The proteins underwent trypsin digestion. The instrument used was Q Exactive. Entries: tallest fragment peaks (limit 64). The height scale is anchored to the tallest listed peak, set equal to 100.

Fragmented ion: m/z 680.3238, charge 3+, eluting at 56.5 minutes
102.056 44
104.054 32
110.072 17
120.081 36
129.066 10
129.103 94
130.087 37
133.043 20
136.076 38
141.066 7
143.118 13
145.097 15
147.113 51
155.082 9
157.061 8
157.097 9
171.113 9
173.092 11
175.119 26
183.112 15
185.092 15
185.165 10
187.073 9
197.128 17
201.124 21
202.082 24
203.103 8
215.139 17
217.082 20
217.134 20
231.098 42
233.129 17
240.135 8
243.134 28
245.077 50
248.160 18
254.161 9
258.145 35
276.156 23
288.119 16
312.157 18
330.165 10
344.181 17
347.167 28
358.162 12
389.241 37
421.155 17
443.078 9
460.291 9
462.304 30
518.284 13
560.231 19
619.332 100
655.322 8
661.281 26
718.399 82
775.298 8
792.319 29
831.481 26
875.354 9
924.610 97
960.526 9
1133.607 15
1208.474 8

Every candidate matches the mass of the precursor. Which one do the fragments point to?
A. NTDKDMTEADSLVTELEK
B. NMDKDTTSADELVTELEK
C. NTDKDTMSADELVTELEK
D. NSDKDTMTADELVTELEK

D, that is, NSDKDTMTADELVTELEK.

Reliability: almost certain
Marked peaks: 147.113 y1, 276.156 y2, 389.241 y3, 518.284 y4, 619.332 y5, 718.399 y6, 831.481 y7, 960.526 y8, 202.082 b2, 560.231 b5, 661.281 b6, 792.319 b7, 1208.474 b11, 129.103 y1-H2O, 130.087 y1-NH3, 258.145 y2-H2O, 775.298 b7-NH3, 875.354 b8-H2O, 288.119 TAD internal, 312.157 VTE-H2O internal, 330.165 VTE internal, 344.181 TEL internal, 358.162 DEL internal, 102.056 imm. E, 104.054 imm. M